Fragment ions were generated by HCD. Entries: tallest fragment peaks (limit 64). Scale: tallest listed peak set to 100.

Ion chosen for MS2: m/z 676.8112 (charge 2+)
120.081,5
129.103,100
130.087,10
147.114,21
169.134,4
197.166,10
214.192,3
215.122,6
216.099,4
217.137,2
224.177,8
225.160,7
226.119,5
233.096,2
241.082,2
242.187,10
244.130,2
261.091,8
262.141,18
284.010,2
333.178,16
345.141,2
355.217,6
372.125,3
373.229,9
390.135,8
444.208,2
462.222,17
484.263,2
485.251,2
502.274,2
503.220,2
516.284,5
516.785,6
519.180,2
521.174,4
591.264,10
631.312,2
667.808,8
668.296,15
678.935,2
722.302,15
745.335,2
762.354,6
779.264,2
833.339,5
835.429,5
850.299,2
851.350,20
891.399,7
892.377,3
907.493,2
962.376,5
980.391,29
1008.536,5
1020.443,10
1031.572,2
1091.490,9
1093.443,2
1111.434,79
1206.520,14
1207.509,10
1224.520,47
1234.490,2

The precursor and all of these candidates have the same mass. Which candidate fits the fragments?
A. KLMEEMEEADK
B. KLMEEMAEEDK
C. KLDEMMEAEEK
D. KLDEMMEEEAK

Option A. Matches (b and y ions) = 18 for A, 15 for B, 5 for C and 5 for D.

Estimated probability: 0.99
Peak identities: y1 (147.114); y2 (262.141); y3 (333.178); y4 (462.222); y5 (591.264); y6 (722.302); y7 (851.350); y8 (980.391); y9 (1111.434); y10 (1224.520); b2 (242.187); b3 (373.229); b4 (502.274); b5 (631.312); b6 (762.354); b7 (891.399); b8 (1020.443); b9 (1091.490); y1-H2O (129.103); y1-NH3 (130.087); y2-H2O (244.130); y4-H2O (444.208); y7-H2O (833.339); y8-H2O (962.376); b2-H2O (224.177); b2-NH3 (225.160); b3-H2O (355.217); b4-H2O (484.263); b6-NH3 (745.335); a2 (214.192); prec-H2O++ (667.808); prec-NH3++ (668.296); internal-ME-CO (233.096); internal-ME (261.091); internal-MEE-H2O (372.125); internal-MEE (390.135); internal-LMEE (503.220); internal-EEME (519.180); internal-MEEM (521.174)